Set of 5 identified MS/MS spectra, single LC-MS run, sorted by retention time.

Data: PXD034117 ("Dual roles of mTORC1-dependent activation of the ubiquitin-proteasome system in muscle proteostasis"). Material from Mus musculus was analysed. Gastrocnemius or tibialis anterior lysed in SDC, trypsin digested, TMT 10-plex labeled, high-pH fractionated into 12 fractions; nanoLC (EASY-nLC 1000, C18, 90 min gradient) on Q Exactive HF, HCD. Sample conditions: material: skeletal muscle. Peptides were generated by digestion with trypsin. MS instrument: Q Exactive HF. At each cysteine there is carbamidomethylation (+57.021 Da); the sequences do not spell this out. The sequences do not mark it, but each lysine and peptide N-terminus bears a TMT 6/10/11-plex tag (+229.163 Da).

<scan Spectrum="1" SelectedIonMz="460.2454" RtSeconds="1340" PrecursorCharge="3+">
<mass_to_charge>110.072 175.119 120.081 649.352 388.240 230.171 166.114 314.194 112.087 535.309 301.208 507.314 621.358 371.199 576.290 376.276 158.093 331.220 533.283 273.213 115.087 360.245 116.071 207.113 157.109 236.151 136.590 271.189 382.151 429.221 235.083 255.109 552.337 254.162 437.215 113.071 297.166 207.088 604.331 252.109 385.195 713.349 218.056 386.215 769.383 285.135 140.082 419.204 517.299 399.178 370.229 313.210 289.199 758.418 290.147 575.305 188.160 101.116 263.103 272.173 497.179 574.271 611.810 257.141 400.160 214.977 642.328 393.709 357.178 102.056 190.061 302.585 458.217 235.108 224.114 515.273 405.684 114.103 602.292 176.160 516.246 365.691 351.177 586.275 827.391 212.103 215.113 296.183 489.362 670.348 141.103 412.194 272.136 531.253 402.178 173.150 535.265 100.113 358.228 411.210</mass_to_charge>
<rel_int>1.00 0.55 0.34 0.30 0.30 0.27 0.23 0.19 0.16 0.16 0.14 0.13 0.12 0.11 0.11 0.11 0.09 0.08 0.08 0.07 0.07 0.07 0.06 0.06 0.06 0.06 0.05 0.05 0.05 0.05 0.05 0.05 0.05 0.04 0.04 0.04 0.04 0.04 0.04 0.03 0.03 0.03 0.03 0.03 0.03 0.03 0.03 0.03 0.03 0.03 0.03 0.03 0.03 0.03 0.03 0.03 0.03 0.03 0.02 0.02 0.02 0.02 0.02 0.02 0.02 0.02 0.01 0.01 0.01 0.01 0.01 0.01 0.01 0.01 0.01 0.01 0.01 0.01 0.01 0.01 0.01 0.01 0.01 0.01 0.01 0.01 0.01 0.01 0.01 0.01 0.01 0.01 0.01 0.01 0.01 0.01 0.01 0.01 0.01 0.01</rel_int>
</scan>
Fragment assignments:
imm(H): 110.072
imm(R-NH3): 112.087
imm(F): 120.081
y1-H2O: 157.109
y1-NH3: 158.093
y2++: 166.114
y1: 175.119
SF-CO internal: 207.113
y3-NH3++: 215.113
NH-CO internal: 224.114
tag ion: 230.171
SF internal: 235.108
NH internal: 252.109
HF-CO internal: 257.141
FD internal: 263.103
DR internal: 272.136
a1: 273.213
HF internal: 285.135
y4++: 297.166
b1: 301.208
y2-H2O: 313.210
y2-NH3: 314.194
y2: 331.220
y5-NH3++: 357.178
a2: 360.245
y5++: 365.691
b2-H2O: 370.229
b5-NH3++: 385.195
b2: 388.240
b5++: 393.709
FNH internal: 399.178
HFD internal: 400.160
FDR internal: 419.204
y3-NH3: 429.221
a3: 507.314
b7-NH3++: 516.246
b3-H2O: 517.299
y8-NH3++: 531.253
b3: 535.309
y4-H2O: 575.305
y4-NH3: 576.290
a4: 621.358
b4: 649.352
y5-NH3: 713.349
b5-NH3: 769.383
y6-NH3: 827.391
Leading candidate: ASFNHFDRR
Certainty: almost certain
Molecular formula: C58[13C]4H92N19[15N]O16

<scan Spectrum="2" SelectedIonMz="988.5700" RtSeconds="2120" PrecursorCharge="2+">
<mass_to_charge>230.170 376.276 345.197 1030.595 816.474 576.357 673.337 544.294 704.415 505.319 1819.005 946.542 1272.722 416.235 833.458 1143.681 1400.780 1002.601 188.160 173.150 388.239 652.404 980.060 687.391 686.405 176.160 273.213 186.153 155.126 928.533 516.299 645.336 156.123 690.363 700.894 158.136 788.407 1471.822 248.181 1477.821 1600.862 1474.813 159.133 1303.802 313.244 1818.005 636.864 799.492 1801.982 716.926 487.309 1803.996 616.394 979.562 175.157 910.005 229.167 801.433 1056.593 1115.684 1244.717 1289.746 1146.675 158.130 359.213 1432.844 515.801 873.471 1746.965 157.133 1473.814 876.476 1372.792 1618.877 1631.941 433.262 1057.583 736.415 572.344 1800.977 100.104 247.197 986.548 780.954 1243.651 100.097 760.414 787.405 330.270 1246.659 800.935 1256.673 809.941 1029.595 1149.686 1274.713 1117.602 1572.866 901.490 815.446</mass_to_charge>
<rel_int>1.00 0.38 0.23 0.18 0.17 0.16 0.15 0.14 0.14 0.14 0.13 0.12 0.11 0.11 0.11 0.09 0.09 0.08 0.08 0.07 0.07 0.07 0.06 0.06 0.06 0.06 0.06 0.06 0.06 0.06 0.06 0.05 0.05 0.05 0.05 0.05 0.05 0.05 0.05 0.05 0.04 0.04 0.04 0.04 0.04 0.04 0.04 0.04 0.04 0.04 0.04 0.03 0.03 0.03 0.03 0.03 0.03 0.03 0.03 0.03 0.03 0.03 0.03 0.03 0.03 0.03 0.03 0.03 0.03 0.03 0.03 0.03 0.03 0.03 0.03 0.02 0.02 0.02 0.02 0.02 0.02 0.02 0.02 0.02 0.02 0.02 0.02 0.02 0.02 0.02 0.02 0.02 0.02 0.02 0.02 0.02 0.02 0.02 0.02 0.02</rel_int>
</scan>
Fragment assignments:
tag ion: 230.170
b1: 345.197
y1: 376.276
a2: 388.239
b2: 416.235
y2-H2O: 487.309
y2: 505.319
b5++: 515.801
a3: 516.299
b3: 544.294
b6++: 572.344
y3: 576.357
b7++: 636.864
y7++: 652.404
b4: 673.337
y4-H2O: 686.405
y4-NH3: 687.391
b8++: 700.894
y4: 704.415
y8++: 716.926
b9++: 736.415
y9++: 780.954
b10++: 800.935
b10++ isotope: 801.433
y5-H2O: 815.446
y10++: 816.474
y5: 833.458
y6-H2O: 928.533
y6: 946.542
p-H2O++: 979.562
p-NH3++: 980.060
a5: 1002.601
b5: 1030.595
a6: 1115.684
b6: 1143.681
b7: 1272.722
y7: 1303.802
a8: 1372.792
b8: 1400.780
y8: 1432.844
b9: 1471.822
a10: 1572.866
b10: 1600.862
y10: 1631.941
Leading candidate: DAQEKLEQAEK
Certainty: almost certain
Molecular formula: C77[13C]12H149N18[15N]3O28

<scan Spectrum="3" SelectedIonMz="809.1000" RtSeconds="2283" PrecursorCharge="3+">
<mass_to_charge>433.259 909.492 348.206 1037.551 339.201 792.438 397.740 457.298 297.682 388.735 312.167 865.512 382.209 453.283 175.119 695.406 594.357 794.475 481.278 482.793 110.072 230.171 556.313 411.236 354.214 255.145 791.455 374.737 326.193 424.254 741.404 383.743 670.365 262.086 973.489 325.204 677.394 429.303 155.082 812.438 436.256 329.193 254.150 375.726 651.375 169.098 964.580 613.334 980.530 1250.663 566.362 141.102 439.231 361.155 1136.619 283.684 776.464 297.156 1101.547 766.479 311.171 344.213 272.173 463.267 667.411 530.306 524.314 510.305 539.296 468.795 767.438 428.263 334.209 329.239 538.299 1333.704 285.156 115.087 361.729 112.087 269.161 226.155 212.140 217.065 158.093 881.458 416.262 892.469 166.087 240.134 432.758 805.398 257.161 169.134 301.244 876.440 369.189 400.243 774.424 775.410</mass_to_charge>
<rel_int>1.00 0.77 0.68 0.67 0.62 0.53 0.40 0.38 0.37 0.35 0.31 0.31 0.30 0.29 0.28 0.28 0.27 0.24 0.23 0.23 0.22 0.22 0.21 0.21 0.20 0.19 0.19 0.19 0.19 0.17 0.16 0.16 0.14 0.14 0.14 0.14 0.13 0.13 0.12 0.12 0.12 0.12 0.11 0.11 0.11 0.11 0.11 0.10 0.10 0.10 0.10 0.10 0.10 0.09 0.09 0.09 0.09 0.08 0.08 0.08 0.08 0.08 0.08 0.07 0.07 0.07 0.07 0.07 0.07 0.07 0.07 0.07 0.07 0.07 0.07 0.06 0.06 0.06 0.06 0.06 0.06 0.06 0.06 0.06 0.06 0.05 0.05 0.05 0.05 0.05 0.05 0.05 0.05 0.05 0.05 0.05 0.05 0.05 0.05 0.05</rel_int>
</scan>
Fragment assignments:
imm(H): 110.072
imm(R-NH3): 112.087
AP-CO internal: 141.102
y1-NH3: 158.093
AP internal: 169.098
y1: 175.119
tag ion: 230.171
APA internal: 240.134
y2-NH3: 257.161
M[Oxidation]N internal: 262.086
GAPA internal: 297.156
b4++: 297.682
APAA internal: 311.171
b5-H2O++: 339.201
b2: 344.213
b5++: 348.206
VM[Oxidation]N internal: 361.155
b6-H2O++: 388.735
b6++: 397.740
y4: 416.262
b7-H2O++: 424.254
a3: 429.303
b7++: 433.259
b3: 457.298
b8++: 482.793
y5: 530.306
b9++: 556.313
a4: 566.362
b4: 594.357
b10++: 613.334
a5: 667.411
y7-CH4SO: 670.365
b5-H2O: 677.394
b5: 695.406
y8-CH4SO: 741.404
a6: 766.479
b6-H2O: 776.464
b6: 794.475
y8: 805.398
y9-CH4SO: 812.438
b7: 865.512
y9: 876.440
y10-CH4SO: 909.492
b8: 964.580
y10: 973.489
y11-CH4SO: 980.530
y12-CH4SO: 1037.551
y12: 1101.547
y13-CH4SO: 1136.619
y14-CH4SO: 1250.663
Leading candidate: GGLHTVAVM[Oxidation]NVGAPAAGM[Oxidation]NAAVR
Certainty: almost certain
Molecular formula: C99[13C]4H174N31[15N]O31S2

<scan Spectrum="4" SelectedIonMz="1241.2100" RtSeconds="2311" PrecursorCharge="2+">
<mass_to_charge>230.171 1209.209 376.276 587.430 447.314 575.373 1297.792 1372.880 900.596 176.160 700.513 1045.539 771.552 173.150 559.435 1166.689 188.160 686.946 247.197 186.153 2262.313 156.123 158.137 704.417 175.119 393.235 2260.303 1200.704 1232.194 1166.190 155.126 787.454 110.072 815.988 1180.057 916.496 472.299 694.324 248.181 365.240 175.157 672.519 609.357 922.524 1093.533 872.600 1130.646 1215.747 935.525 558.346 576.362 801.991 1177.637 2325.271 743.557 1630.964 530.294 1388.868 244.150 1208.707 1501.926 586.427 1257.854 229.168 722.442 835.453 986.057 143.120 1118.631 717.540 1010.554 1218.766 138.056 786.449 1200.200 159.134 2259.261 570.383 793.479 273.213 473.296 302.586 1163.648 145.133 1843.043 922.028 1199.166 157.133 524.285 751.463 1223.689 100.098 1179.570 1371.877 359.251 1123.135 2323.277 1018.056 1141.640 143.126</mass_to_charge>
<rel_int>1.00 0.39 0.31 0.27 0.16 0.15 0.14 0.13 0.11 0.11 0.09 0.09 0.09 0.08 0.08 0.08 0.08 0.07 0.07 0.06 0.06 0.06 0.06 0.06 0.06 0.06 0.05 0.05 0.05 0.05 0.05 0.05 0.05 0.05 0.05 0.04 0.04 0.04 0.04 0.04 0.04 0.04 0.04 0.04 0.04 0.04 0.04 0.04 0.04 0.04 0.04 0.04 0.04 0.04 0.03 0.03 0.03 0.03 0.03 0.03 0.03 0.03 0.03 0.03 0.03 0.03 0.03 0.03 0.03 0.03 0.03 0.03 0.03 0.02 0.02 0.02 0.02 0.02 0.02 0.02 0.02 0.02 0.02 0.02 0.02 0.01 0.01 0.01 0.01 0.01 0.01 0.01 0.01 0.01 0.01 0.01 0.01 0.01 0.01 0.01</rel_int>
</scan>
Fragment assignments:
tag ion: 230.171
y1-NH3: 359.251
y1: 376.276
y2: 447.314
y3-NH3: 558.346
a1: 559.435
y3: 575.373
b1: 587.430
a2: 672.519
b6++: 686.946
b2: 700.513
y4: 704.417
a3: 743.557
b7++: 751.463
b3: 771.552
y5-CH4SO: 787.454
b8++: 815.988
a4: 872.600
b4: 900.596
y6-CH4SO: 916.496
b11++: 1018.056
y7-CH4SO: 1045.539
p-CH4SO++: 1209.209
p-H2O++: 1232.194
b5: 1257.854
b6: 1372.880
b7: 1501.926
b8: 1630.964
b10-CH4SO: 1843.043
Leading candidate: KLAEKDEEM[Oxidation]EQAK
Certainty: almost certain
Molecular formula: C96[13C]16H189N21[15N]4O34S

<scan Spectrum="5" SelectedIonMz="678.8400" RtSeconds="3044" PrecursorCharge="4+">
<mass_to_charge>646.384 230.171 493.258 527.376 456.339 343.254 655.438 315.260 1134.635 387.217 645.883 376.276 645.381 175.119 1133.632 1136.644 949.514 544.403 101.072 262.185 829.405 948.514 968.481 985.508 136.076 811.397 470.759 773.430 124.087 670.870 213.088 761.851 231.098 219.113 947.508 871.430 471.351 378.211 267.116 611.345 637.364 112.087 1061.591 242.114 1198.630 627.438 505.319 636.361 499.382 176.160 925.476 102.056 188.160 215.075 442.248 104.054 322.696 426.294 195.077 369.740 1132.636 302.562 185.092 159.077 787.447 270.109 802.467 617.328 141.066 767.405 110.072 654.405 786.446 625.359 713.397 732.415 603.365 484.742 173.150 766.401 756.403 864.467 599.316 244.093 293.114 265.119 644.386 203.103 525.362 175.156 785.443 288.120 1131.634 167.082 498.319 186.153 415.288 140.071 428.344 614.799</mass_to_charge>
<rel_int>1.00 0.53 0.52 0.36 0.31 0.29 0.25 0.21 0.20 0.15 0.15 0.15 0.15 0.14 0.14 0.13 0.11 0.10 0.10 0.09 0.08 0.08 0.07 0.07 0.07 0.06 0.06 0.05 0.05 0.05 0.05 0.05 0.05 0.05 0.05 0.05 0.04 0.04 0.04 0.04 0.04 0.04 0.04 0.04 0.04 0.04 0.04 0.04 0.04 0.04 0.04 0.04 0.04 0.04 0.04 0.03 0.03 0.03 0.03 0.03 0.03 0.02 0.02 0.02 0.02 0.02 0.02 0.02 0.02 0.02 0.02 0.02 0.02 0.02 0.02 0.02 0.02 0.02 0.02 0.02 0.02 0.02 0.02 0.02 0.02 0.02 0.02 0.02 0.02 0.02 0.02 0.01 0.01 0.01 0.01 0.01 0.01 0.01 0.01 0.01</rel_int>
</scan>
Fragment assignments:
imm(Q): 101.072
imm(E): 102.056
imm(M): 104.054
imm(R-NH3): 112.087
imm(Y): 136.076
y1: 175.119
tag ion: 230.171
GTE-H2O internal: 270.109
GTE internal: 288.120
a1: 315.260
y5++: 322.696
b1: 343.254
y6-H2O++: 378.211
y6++: 387.217
y3-H2O: 426.294
a2: 428.344
b2: 456.339
y8-NH3++: 484.742
y8++: 493.258
y4-NH3: 498.319
a3: 499.382
b3: 527.376
y10++: 614.799
a4: 627.438
y5: 644.386
b4: 655.438
y6-NH3: 756.403
y12++: 761.851
y6: 773.430
b5-NH3: 785.443
b5: 802.467
y7-NH3: 871.430
y8-NH3: 968.481
y8: 985.508
b8: 1061.591
Leading candidate: ILAQM[Oxidation]TGTEYMQDPDEEALRR
Certainty: almost certain
Molecular formula: C111[13C]4H187N30[15N]O40S2